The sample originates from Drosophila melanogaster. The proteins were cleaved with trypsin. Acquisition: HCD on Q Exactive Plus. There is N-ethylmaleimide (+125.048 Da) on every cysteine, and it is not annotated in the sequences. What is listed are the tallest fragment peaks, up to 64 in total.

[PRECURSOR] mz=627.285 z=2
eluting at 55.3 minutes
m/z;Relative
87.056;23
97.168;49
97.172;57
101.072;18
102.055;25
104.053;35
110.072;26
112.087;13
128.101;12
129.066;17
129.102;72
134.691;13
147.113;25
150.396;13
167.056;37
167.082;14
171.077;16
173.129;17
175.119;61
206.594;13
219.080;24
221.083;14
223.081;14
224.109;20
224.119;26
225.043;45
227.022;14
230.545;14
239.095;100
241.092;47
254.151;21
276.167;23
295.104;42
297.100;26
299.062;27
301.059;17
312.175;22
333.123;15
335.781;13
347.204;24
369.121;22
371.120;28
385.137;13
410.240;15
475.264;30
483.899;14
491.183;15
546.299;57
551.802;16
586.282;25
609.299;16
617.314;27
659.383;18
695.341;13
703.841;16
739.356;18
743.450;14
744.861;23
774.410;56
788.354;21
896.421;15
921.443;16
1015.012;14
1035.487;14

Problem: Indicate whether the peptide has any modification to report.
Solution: Yes, it carries oxidation on M4.

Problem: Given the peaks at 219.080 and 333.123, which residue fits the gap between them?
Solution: The spacing of 114.043 matches asparagine (N), whose residue mass is 114.043.

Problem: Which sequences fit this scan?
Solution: MSNM(ox)DLAQATR
Chance of being right: 0.99
Next best: none close

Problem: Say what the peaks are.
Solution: {"175.119": "y1", "276.167": "y2", "347.204": "y3", "475.264": "y4", "546.299": "y5", "659.383": "y6", "774.410": "y7", "921.443": "y8", "1035.487": "y9", "219.080": "b2", "333.123": "b3", "87.056": "imm. N", "101.072": "imm. Q", "104.053": "imm. M", "112.087": "imm. R-NH3"}

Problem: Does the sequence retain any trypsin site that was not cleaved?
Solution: None present.

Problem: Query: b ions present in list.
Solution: b2 and b3.